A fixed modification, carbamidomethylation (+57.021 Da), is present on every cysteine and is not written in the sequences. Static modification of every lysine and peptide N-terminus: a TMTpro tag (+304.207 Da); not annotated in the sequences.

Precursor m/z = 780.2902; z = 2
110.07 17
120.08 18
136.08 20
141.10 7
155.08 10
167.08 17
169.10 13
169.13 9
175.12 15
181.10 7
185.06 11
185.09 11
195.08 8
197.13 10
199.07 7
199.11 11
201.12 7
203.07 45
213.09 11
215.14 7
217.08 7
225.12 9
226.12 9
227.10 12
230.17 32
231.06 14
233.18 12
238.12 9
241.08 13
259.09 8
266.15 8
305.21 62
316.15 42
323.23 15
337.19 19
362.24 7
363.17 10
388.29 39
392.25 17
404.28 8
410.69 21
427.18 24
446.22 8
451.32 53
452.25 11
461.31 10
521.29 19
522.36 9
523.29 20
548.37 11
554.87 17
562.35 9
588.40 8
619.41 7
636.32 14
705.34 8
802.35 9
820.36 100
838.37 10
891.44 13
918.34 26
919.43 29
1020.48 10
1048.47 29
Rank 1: SEDS[+79.9663]DVELS[+79.9663]D
Reliability: very strong, 99%
Alternative assignments: -
Modifications: phosphorylation on S4 and phosphorylation on S9 | Elemental formula: C50[13C]7H93N11[15N]2O33P2 | Calculated monoisotopic mass: 1558.5650 Da | Precursor mass error: +0.6 ppm | Matched intensity: 36% | Backbone bonds with an ion: 4 of 9 | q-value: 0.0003
Ion assignments: 203.07: y2-H3PO4 | 305.21: tag ion | 316.15: y3-H3PO4 | 392.25: b1 | 521.29: b2 | 636.32: b3 | 705.34: b4-H3PO4 | 820.36: b5-H3PO4 | 918.34: b5 | 919.43: b6-H3PO4 | 1048.47: b7-H3PO4

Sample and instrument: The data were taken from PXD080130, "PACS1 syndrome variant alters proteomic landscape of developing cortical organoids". Sample organism: Homo sapiens. Conditions of this sample: material: cortical organoids. Peptides were produced with trypsin as the protease. Fragmentation: HCD; instrument: Orbitrap Fusion Lumos.